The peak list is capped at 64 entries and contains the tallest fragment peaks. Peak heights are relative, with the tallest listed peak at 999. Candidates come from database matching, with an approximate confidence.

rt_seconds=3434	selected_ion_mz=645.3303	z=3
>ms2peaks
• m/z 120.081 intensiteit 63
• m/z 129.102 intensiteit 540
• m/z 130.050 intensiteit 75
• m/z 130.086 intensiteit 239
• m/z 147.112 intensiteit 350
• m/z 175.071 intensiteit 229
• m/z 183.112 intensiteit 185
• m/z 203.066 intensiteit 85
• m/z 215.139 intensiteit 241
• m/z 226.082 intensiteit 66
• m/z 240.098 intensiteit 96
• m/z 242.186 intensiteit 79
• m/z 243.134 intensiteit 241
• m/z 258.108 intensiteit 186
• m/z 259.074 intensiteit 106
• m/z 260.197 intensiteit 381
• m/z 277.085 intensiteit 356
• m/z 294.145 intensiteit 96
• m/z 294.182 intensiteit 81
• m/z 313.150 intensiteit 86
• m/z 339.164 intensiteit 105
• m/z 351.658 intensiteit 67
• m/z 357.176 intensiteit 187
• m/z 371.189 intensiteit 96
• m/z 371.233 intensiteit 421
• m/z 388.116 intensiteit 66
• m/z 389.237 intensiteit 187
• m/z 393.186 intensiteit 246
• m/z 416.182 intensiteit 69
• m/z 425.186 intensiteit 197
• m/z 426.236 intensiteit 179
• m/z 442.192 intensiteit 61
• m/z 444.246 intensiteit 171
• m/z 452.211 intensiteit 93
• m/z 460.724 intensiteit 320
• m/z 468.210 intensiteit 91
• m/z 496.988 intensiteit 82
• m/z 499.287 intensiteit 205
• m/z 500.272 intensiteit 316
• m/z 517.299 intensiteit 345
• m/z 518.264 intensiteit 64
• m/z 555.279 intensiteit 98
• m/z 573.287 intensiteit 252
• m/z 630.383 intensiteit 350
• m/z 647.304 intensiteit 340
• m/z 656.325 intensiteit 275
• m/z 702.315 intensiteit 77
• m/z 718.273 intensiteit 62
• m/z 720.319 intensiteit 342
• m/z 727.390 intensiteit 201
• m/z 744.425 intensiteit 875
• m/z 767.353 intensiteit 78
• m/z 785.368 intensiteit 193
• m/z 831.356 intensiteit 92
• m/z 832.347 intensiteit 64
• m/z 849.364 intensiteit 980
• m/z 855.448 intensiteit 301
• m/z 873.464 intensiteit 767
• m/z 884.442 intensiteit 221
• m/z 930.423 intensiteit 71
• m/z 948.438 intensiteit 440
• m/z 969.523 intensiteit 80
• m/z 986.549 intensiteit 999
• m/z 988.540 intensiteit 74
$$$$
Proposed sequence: DSKLEM[+15.9949]EVLENLQELK (prob. 99%)
Calculated monoisotopic mass: 1932.9714 Da; Error: -1.2 ppm; Taxon: Homo sapiens; Precursor neutral mass: 1932.969 Da; Order taken from the database: D1-S2, K3-L4
Identified fragments:
129.102	y_1-H2O
130.086	y_1-NH3
147.112	y_1
175.071	a_2
203.066	b_2
215.139	int LE-CO
240.098	int QE-H2O
242.186	y_2-H2O
243.134	int LE
258.108	int QE
259.074	int EM[+15.9949]-H2O
260.197	y_2
277.085	int EM[+15.9949]
313.150	b_3-H2O
339.164	int LEN-H2O
351.658	b_6-H2O^2
357.176	int LEN
371.233	y_3-H2O
389.237	y_3
416.182	b_7-H2O^2
425.186	b_7^2
426.236	b_4-H2O
444.246	b_4
499.287	y_4-H2O
500.272	y_4-NH3
517.299	y_4
518.264	int KLEM[+15.9949]
555.279	b_5-H2O
573.287	b_5
630.383	y_5
656.325	b_6-CH4SO
702.315	b_6-H2O
720.319	b_6
727.390	y_6-NH3
744.425	y_6
785.368	b_7-CH4SO
831.356	b_7-H2O
832.347	b_7-NH3
849.364	b_7
855.448	y_7-H2O
873.464	y_7
930.423	b_8-H2O
948.438	b_8
969.523	y_8-NH3
986.549	y_8

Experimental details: The sample was obtained from Homo sapiens. The digesting enzyme was trypsin. Tandem mass spectra were obtained by HCD.